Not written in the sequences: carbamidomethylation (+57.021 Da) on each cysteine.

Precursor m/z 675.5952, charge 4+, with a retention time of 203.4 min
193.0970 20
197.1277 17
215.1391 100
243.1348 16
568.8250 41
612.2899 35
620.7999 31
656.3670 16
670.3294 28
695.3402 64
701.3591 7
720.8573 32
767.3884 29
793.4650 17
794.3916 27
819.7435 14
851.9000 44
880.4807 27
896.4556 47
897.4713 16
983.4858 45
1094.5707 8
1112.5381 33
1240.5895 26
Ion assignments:
mz,ion
896.4556,y7
983.4858,y8 +S
1112.5381,y9 +E
1240.5895,y10 +Q
620.7999,y10++
670.3294,y11++ +V
720.8573,y12++ +T
794.3916,y13++ +F
851.9000,y14++ +D
819.7435,y21+++
243.1348,b2 +EI
656.3670,b6
612.2899,y10-NH3++
767.3884,b7-H2O
880.4807,b8-H2O
1094.5707,b10-H2O
215.1391,a2
Top candidate: EIVGEKELVDFTVQESPFDRFSK
Confidence: 90%
PTMs: none | Chemical formula: C122H187N29O40 | Explained intensity: 76% | Bonds covered: 10 of 22 | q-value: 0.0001 | Organism: Pseudomonas putida | Order taken from the database: E1-I2, V3-K6, E7-V9, P17-K23

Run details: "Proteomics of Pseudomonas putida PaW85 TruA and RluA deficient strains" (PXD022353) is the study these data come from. Organism: Pseudomonas putida KT2440. The sample: strain: PaW85 (KT2440 isogenic); material: whole cells; genotype: truA deletion; medium: M9 glucose + casamino acids; time: mid-log phase. The protein sample was treated with trypsin for digestion. The instrument in this experiment was LTQ Orbitrap XL.